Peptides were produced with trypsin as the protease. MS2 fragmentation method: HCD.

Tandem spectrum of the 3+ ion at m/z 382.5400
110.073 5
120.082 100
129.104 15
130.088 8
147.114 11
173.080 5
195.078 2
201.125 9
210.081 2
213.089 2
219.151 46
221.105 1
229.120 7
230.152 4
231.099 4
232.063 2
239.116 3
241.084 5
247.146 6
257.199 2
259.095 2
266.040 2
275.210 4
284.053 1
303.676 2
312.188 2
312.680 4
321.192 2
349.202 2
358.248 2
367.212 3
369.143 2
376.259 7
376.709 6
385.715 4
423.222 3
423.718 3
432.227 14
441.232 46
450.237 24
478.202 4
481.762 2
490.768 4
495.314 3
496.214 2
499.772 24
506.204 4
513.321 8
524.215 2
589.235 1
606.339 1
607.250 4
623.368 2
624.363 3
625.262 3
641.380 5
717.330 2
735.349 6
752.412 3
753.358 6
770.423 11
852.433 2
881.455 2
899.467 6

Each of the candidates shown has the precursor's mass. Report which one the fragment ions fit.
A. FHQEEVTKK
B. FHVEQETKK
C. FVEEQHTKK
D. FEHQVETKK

Answer: C

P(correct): 99%
Ions assigned: y_1 at 147.114; y_2 at 275.210; y_3 at 376.259; y_4 at 513.321; y_5 at 641.380; y_5++ at 321.192; y_6 at 770.423; y_6++ at 385.715; y_7 at 899.467; y_7++ at 450.237; y_8++ at 499.772; b_2 at 247.146; y_1-H2O at 129.104; y_1-NH3 at 130.088; y_2-H2O at 257.199; y_3-H2O at 358.248; y_5-H2O at 623.368; y_5-H2O++ at 312.188; y_5-NH3++ at 312.680; y_6-H2O at 752.412; y_6-H2O++ at 376.709; y_7-H2O at 881.455; y_7-H2O++ at 441.232; y_8-H2O++ at 490.768; a_2 at 219.151; VE-CO internal at 201.125; HT-H2O internal at 221.105; VE internal at 229.120; TK internal at 230.152; EE-CO internal at 231.099; HT internal at 239.116; EE-H2O internal at 241.084; EE internal at 259.095; HTK-H2O internal at 349.202; HTK internal at 367.212; EEQH internal at 524.215; H immonium at 110.073; F immonium at 120.082